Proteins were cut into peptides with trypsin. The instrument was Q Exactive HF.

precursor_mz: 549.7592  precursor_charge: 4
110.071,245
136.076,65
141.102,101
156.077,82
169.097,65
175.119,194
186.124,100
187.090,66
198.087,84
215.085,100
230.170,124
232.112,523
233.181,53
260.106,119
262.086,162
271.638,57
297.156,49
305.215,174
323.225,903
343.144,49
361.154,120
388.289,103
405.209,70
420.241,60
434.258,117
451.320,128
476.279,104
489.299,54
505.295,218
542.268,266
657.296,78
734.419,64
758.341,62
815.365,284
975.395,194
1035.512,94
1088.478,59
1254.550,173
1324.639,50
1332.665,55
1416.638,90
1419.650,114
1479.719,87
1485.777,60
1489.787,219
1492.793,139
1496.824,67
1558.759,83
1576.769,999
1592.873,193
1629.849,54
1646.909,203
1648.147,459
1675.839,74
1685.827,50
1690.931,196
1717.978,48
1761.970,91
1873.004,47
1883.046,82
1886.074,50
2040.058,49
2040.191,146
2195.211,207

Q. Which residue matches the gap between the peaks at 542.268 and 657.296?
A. The difference is 115.028, which corresponds to aspartate (D), residue mass 115.027.

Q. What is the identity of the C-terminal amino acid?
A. Arginine (R)

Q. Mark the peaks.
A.
m/z 110.071: imm H
m/z 175.119: y1
m/z 271.638: y4++
m/z 305.215: whole tag
m/z 405.209: y3
m/z 542.268: y4
m/z 657.296: y5
m/z 758.341: y6
m/z 815.365: y7
m/z 975.395: y8
m/z 1088.478: y9
m/z 1254.550: y11-H2O

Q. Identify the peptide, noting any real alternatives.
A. (+304.21)-C(+57.02)VM(+15.99)NVPSLC(+57.02)GTDHTER - 0.99

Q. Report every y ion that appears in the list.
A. y1, y3, y4, y5, y6, y7, y8 and y9.

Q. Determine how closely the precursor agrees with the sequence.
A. The error is -0.8 ppm, given a calculated m/z of 549.7596.